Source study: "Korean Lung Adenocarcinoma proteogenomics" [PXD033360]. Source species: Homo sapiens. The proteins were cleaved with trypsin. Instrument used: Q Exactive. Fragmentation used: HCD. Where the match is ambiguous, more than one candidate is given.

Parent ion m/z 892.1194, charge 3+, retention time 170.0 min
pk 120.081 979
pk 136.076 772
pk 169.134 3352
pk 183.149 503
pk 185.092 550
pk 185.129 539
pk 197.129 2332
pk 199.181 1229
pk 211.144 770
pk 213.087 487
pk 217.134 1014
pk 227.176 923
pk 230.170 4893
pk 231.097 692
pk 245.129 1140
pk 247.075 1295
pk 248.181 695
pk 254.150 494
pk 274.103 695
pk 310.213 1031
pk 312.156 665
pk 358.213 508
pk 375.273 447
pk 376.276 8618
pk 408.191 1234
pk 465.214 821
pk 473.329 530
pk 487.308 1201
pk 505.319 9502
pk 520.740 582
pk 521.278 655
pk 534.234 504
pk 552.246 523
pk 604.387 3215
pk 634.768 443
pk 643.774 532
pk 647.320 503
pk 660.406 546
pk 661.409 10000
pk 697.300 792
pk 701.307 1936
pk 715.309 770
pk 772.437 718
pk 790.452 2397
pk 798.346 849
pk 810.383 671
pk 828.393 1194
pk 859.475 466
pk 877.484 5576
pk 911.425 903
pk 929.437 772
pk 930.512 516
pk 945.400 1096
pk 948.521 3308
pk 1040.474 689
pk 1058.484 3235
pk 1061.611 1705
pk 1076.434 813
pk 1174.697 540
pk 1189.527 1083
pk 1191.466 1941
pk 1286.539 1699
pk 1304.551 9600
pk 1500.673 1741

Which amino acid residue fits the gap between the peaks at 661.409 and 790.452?
Between the peaks lies a gap of 129.043, matching glutamate (E), for which the residue mass is 129.043.

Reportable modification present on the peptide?
Yes. What should be reported: a TMT 6/10/11-plex tag on K22.

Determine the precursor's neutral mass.
2673.336 Da; that is (m/z − 1.00728) times 3.

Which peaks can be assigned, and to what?
661.409 → y4
1304.551 → b11
505.319 → y2
376.276 → y1
877.484 → y6
230.170 → tag ion
169.134 → internal PV-CO
948.521 → y7
1058.484 → b9
604.387 → y3
790.452 → y5
197.129 → internal PV
1500.673 → b13
1061.611 → y8
1286.539 → b11-H2O
247.075 → internal MD
408.191 → internal PFY
199.181 → internal II-CO
487.308 → y2-H2O
828.393 → b7
245.129 → internal PF
1189.527 → b10
310.213 → internal PVI
217.134 → internal PF-CO
120.081 → immonium F
227.176 → internal II
911.425 → b8-H2O
465.214 → internal PFYG
136.076 → immonium Y
929.437 → b8
715.309 → internal PFYGSY
211.144 → b2
772.437 → y5-H2O
274.103 → internal SEG
231.097 → internal TE
1040.474 → b9-H2O
810.383 → b7-H2O
312.156 → internal DPV
521.278 → b4
185.092 → internal DP-CO
1174.697 → y9
185.129 → internal IA
552.246 → internal PFYGS
930.512 → y7-H2O
358.213 → b3
183.149 → a2
647.320 → b6-H2O
213.087 → internal DP
859.475 → y6-H2O

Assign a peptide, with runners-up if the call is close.
IPFYGSYTEMDPVIIASEGVEK[+229.1629]
Posterior probability: 98%

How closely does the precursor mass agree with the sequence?
Calculated m/z: 892.1223; error: -3.2 ppm.

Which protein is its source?
Signal recognition particle subunit SRP54 (SRP54, P61011), residues 157 to 178.

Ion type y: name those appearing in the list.
y1, y2, y3, y4, y5, y6, y7, y8 and y9.

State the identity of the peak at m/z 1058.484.
mz=1058.484; ion=b9; description=the first 9 residues (IPFYGSYTE), charge 1+